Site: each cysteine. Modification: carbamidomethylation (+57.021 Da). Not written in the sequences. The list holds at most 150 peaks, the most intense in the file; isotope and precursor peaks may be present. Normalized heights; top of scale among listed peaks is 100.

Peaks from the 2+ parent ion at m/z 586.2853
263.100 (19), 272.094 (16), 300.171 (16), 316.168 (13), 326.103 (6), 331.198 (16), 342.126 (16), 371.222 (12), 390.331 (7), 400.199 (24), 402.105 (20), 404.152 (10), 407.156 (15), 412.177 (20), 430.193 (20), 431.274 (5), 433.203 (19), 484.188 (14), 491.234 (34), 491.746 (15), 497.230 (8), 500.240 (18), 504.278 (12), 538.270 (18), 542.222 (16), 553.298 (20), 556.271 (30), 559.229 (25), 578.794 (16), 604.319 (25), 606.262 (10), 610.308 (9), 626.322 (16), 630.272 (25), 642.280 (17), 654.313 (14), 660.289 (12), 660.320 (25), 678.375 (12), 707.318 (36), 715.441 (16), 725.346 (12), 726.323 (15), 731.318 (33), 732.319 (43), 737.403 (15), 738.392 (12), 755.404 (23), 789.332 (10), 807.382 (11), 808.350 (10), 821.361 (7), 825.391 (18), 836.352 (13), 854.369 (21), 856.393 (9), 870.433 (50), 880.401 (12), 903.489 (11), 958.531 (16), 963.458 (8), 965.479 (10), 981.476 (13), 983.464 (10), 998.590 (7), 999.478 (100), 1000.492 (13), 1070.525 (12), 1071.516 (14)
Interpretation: TAEDAKDFFK [0.99]
Formula: C53H78N12O18
Cleavages seen: 6 of 9
From protein: Prefoldin subunit 5 (Pfdn5, Q9WU28)
Protein positions: 95-104
Organism: Mus musculus
Neutral mass: 1170.556 Da
Matched peaks: 430.193 [internal DAKD], 491.234 [y8-H2O^2], 500.240 [y8^2], 538.270 [y4-H2O], 556.271 [y4], 731.318 [b7], 737.403 [y6-H2O], 755.404 [y6], 870.433 [y7], 981.476 [y8-H2O], 999.478 [y8], 1070.525 [y9]

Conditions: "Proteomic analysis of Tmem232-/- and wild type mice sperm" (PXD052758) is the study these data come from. Sample species: Mus musculus. Sample conditions: material: sperm from caudal epididymis; time: 8 weeks old; multiplexed genotypes: Tmem232 knockout and wild type. Digest: trypsin. Spectra were acquired on timsTOF Pro. Where isotope peaks gave a fragment's charge, it was converted to its singly charged m/z.